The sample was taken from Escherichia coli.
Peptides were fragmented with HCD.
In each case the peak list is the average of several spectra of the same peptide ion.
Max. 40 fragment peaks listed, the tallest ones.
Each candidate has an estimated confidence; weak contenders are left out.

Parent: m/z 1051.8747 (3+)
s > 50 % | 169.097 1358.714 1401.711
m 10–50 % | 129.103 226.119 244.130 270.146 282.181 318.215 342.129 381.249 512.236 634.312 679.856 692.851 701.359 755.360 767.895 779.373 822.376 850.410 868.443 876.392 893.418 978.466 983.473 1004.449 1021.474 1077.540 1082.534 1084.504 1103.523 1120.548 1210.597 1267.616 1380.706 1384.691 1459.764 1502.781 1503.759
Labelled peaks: 318.22 -> y2+; 822.38 -> y6+; 893.42 -> y7+; 1021.47 -> y8+; 1120.55 -> y9+; 1401.71 -> y12+; 701.36 -> y12++; 1502.78 -> y13+; 244.13 -> b2+; 755.36 -> b7+; 868.44 -> b8+; 983.47 -> b9+; 1082.53 -> b10+; 1210.60 -> b11+; 1267.62 -> b12+; 634.31 -> b12++; 1380.71 -> b13+; 129.10 -> y1-H2O+; 876.39 -> y7-NH3+; 1004.45 -> y8-NH3+; 1103.52 -> y9-NH3+; 1384.69 -> y12-NH3+; 692.85 -> y12-NH3++; 226.12 -> b2-H2O+; 767.90 -> b15-H2O++; 169.10 -> int. PA; 270.15 -> int. TPA; 282.18 -> int. PAI; 342.13 -> int. PED; 381.25 -> int. PAIV; 512.24 -> int. PEDAV
Peptide: DKPEDAVLDVQGIATVTPAIVQAC[Carbamidomethyl]TQDK[Carbamyl]K
Confidence: 99%
Runners-up: none
Molecular formula: C134H225N37O48S; Matched intensity: 73%; Bonds covered: 15 of 28; Order taken from the database: D1-K2, P3-V7, A14-V16, P18-I20, C24-D27, K28-K29